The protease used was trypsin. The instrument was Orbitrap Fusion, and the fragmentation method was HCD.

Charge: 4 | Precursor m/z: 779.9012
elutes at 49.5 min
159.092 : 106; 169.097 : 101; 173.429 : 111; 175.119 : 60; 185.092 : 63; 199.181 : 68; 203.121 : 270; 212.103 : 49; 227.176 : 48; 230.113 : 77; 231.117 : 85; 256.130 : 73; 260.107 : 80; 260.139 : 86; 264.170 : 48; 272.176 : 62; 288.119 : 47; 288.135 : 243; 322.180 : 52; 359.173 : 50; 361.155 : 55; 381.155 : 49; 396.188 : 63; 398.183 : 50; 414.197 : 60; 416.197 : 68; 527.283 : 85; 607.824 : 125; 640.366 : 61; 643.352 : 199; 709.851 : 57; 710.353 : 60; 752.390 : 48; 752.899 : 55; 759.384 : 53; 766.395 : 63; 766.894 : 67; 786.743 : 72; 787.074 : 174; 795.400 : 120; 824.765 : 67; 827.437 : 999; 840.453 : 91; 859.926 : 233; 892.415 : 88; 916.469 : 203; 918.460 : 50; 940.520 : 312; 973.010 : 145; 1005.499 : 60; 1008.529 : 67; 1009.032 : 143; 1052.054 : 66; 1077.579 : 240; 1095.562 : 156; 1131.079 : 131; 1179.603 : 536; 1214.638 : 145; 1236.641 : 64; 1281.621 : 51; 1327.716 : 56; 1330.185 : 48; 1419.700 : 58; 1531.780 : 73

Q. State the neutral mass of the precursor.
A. Take the m/z, subtract 1.00728, multiply what remains by 4, and you get 3115.576 Da.

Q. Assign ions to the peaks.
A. y1 +R 175.119, y6 643.352, y6(2+) 322.180, y8 +PS 827.437, y9 +L 940.520, y10 +H 1077.579, y11 +H 1214.638, y11(2+) 607.824, y12 +I 1327.716, y14(2+) +MM 795.400, y15(2+) +E 859.926, y16(2+) +L 916.469, y17(2+) +L 973.010, y18(2+) +A 1008.529, y19(2+) +S 1052.054, y20(2+) +S 1095.562, y21(2+) +A 1131.079, y22(2+) +P 1179.603, y22(3+) 786.743, b2 +VM 231.117, b3 +Q 359.173, b6 +TWL 759.384, a2 203.121, PA internal 169.097, PS internal 185.092, LL-CO internal 199.181, QT-H2O internal 212.103, LL internal 227.176, QT internal 230.113, PAS internal 256.130, MQ internal 260.107, TW-CO internal 260.139, TW internal 288.135, MQT internal 361.155, PASSA internal 414.197, PASSAL internal 527.283, W immonium 159.092, y22(3+) 13C 787.074, y18(2+) 13C 1009.032

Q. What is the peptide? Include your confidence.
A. VMQTWLPASSALLEMMIHHLPSPATAQR
Chance of being right: 99%

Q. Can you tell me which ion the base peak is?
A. The peak at m/z 827.437 comes from y8, that is, the last 8 residues (PSPATAQR), charge 1+.

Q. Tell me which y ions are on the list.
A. y1, y6, y8, y9, y10, y11, y12, y14, y15, y16, y17, y18, y19, y20, y21 and y22.